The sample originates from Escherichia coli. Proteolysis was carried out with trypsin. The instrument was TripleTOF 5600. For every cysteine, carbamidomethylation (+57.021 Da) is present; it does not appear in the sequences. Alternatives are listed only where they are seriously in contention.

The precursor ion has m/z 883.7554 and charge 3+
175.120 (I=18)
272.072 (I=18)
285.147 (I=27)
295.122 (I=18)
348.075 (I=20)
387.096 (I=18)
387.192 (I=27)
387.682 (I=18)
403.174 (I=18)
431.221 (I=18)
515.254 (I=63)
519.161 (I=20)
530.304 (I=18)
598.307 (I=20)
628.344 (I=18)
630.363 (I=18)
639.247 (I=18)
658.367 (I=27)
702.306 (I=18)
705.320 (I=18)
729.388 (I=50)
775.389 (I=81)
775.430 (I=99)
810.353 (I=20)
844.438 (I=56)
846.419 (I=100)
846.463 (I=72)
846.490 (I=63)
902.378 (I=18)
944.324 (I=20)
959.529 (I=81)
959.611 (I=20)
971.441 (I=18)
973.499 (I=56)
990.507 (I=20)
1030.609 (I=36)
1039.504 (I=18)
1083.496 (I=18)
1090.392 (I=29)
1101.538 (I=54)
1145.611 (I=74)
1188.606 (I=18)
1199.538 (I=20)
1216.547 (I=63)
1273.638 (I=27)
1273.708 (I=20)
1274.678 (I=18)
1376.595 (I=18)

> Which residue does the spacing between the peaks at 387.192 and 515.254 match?
The difference is 128.062, which corresponds to glutamine (Q), residue mass 128.059.

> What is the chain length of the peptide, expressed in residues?
Number of residues: 23.

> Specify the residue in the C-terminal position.
Arginine, symbol R.

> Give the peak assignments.
y1 +R = 175.120, y3 +PD = 387.192, y4 +Q = 515.254, y5 +I = 628.344, y7 +AF = 846.463, y8 +I = 959.529, y10 +DA = 1145.611, y11 +Q = 1273.638, b4 = 431.221, b5 +V = 530.304, b6 +Q = 658.367, b7 +A = 729.388, b10 +DEQ = 1101.538, b11 +D = 1216.547, b12 +C = 1376.595, b10-H2O = 1083.496, b11-NH3 = 1199.538, a6 = 630.363

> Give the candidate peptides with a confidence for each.
LPYGVQADEQDCQDAIAFIQPDR
Posterior probability: 99%

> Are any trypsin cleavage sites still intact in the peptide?
No missed cleavages.

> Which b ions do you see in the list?
b4, b5, b6, b7, b10, b11 and b12.